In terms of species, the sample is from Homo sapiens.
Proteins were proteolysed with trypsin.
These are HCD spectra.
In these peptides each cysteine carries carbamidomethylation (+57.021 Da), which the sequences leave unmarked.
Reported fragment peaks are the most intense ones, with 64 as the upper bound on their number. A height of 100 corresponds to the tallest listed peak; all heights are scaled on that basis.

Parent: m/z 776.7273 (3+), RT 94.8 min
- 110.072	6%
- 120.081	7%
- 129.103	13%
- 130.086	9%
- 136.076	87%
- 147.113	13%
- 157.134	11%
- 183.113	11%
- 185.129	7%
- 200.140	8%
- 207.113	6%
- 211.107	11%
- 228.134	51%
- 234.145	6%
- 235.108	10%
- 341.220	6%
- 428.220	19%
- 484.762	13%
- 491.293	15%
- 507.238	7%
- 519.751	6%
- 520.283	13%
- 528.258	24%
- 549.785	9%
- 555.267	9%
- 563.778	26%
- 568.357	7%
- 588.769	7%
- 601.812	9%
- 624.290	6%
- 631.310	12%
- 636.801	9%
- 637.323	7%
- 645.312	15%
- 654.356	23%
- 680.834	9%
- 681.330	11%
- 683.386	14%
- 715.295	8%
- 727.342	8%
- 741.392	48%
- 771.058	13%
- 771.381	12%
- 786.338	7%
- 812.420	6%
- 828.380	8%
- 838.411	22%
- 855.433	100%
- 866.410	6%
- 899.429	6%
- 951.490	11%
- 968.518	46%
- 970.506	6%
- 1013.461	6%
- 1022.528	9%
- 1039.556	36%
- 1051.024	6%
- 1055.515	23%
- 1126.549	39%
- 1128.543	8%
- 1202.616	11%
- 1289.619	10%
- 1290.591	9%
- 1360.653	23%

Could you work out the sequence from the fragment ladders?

A precursor at m/z 776.7273 with charge 3+ means a neutral mass of 2327.160 Da.

y ions in order from the C-terminus, measured from water plus a proton (19.018):
y1 147.113: +128.095 = K
y2 234.145: +87.032 = S
y4 491.293: +257.148 = tentatively E + K, or R + T, order unknown
y5 654.356: +163.063 = Y
y6 741.392: +87.036 = S
y7 855.433: +114.041 = N
y8 968.518: +113.085 = L/I
y9 1039.556: +71.038 = A
y10 1202.616: +163.060 = Y
MH+ minus the last y ion: 1125.55 = a gap of unknown composition

b series | from N-terminus | start H+ (1.007):
b2 228.134: +227.127 = tentatively A + R, or L/I + N, or Q + V, order unknown
b3 341.220: +113.086 = L/I
b5 568.357: +227.137 = tentatively A + R, or L/I + N, or Q + V, order unknown
b6 683.386: +115.029 = perhaps D
b7 812.420: +129.034 = E
b9 1055.515: +243.095 = tentatively D + Q, or E + N, or G + W, order unknown
b10 1126.549: +71.034 = A
b11 1289.619: +163.070 = Y
b12 1360.653: +71.034 = A

That gives {227.127}L{227.137}{115.029}E{243.095}AYALNSY{257.148}SK; these steps do not settle the rest. L stands for leucine or isoleucine, which have the same mass.

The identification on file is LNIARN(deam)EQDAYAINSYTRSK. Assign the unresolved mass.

- LN: calculated 227.127, observed 227.127
- AR: calculated 227.138, observed 227.137
- N(deam): calculated 115.027, observed 115.029
- QD: calculated 243.086, observed 243.095
- TR: calculated 257.149, observed 257.148
Whole peptide: calculated 2327.151 Da, measured 2327.160.

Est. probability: 0.99
Identified fragments: 855.433 = y7 | 136.076 = Imm-Y | 228.134 = b2 | 741.392 = y6 | 968.518 = y8 | 1126.549 = b10 | 1039.556 = y9 | 563.778 = b10^2 | 528.258 = b9^2 | 1360.653 = b12 | 1055.515 = b9 | 654.356 = y5 | 838.411 = y7-NH3 | 428.220 = y7^2 | 645.312 = b11^2 | 491.293 = y4 | 683.386 = b6 | 147.113 = y1 | 484.762 = y8^2 | 520.283 = y9^2 | 771.058 = prec-NH3^3 | 129.103 = y1-H2O | 1202.616 = y10 | 951.490 = y8-NH3 | 211.107 = b2-NH3 | 157.134 = internal IA-CO | 681.330 = b12^2 13C | 1289.619 = b11 | 235.108 = internal AY | 1022.528 = y9-NH3 | 601.812 = y10^2 | 636.801 = b11-NH3^2 | 680.834 = b12^2 | 555.267 = b10-NH3^2 | 130.086 = y1-NH3 | 200.140 = a2 | 637.323 = y11^2 | 568.357 = b5 | 185.129 = internal IA | 812.420 = b7 | 207.113 = internal AY-CO | 341.220 = b3 | 1051.024 = y18^2 | 234.145 = y2 | 519.751 = b9-NH3^2